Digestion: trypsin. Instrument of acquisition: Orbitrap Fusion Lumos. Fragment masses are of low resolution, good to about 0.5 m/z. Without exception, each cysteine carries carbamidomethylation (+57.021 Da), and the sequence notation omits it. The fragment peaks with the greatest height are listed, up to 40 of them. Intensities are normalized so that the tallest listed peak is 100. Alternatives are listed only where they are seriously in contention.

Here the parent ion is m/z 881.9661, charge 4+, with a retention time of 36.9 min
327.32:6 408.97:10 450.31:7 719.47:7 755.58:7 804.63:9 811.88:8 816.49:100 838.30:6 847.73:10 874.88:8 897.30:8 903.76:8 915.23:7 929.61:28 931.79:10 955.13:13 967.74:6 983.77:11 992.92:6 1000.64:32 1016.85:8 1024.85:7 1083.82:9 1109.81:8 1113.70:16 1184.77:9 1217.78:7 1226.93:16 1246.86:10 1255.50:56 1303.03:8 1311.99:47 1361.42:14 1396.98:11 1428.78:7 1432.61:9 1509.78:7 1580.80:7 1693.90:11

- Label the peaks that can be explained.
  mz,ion
719.47,y6
816.49,y7 +P
408.97,y7^2
929.61,y8 +L
1000.64,y9 +A
1113.70,y10 +L
1184.77,y11 +A
915.23,y17^2
983.77,y18^2 +H
1083.82,y20^2 +SL
1226.93,y23^2 +GTQ
1255.50,y24^2 +G
1311.99,y25^2 +L
874.88,y25^3
1361.42,y26^2 +V
1396.98,y27^2 +A
931.79,y27^3
1432.61,y28^2 +A
992.92,y29^3 +L
804.63,b8
1217.78,y23-H2O^2
1509.78,b30-H2O^2
450.31,a4
1016.85,y30^3 or b10

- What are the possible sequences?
  VSYQALAAVLGGTQSLHTNGKDEALALPTEQSVR
Confidence: secure, 99%

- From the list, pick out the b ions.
  b8.

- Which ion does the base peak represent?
  At m/z 816.49 the ion is y7, which denotes the last 7 residues (PTEQSVR), charge 1+.